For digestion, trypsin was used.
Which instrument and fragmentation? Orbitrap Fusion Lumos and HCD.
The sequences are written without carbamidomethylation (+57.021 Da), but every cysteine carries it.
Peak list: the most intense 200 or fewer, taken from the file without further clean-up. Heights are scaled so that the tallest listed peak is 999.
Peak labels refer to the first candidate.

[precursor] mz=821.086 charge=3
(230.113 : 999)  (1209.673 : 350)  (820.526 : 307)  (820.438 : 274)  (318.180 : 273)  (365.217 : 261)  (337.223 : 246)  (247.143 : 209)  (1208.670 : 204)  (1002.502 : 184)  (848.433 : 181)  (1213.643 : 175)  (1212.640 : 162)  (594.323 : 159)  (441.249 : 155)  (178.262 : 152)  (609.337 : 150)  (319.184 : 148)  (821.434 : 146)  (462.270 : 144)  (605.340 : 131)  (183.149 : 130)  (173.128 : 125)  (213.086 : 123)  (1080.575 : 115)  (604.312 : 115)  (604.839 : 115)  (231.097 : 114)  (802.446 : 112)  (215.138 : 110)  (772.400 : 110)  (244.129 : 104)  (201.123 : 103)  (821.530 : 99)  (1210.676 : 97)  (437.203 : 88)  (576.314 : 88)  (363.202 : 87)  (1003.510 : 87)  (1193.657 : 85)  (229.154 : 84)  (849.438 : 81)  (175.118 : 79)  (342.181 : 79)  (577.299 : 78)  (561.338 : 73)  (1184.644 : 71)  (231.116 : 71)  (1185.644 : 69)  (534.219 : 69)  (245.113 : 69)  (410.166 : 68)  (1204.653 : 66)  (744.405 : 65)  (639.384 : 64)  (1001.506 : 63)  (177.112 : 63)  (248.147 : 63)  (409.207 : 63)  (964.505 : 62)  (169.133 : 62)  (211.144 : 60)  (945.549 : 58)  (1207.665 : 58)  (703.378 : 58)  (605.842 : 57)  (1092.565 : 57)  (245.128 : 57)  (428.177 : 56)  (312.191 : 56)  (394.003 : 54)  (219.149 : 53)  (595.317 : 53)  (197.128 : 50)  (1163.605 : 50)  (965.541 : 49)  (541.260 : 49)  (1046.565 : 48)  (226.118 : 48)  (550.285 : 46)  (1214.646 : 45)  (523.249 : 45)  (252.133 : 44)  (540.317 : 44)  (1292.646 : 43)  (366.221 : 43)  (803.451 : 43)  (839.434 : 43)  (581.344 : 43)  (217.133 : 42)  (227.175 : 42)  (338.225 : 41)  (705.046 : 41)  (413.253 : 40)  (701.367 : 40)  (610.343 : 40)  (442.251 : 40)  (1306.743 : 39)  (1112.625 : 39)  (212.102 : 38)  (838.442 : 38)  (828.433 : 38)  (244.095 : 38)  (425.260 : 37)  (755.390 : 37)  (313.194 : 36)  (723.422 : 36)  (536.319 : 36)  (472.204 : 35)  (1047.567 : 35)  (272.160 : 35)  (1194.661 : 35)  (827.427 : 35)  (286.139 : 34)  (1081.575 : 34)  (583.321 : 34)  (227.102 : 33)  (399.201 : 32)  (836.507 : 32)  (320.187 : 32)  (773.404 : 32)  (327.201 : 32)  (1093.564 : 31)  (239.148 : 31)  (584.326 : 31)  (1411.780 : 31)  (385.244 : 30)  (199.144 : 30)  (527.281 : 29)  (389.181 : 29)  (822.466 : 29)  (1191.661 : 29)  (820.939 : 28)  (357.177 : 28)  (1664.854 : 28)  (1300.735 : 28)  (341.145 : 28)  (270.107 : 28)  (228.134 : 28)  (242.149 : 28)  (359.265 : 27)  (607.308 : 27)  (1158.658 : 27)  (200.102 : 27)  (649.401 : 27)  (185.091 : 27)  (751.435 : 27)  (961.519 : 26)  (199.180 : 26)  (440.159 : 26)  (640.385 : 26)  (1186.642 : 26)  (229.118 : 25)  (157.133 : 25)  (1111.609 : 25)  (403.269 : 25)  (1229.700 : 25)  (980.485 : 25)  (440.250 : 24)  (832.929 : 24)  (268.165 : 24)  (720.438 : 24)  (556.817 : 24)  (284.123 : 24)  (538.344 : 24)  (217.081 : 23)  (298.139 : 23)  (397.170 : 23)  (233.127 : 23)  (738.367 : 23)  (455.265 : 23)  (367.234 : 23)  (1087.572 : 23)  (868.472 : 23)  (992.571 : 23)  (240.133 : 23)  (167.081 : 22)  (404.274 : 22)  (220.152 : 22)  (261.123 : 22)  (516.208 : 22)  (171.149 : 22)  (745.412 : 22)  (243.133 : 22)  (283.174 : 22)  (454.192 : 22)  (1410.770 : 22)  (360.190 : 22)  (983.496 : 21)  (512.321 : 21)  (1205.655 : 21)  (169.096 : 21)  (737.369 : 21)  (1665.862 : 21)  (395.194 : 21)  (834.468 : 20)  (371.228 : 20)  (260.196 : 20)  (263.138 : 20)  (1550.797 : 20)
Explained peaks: y1 175.118, y8 964.505, y9 1092.565, y10 1163.605, y11 1292.646, b2 244.095, b7 755.390, y4 536.319, y9 iso1 1093.564, b3 357.177, y5 649.401, y6 720.438, b4-NH3 397.170, b7-NH3 738.367, b8 868.472, b9 983.496
Suggested sequence: QDIGEVLIDSVEAQDEALTFIR - 90%
Modifications: none | Calculated mass: 2460.2384 Da | Matched intensity: 5% | Cleavages seen: 13 of 21 | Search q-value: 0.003 | Measured neutral mass: 2460.236 Da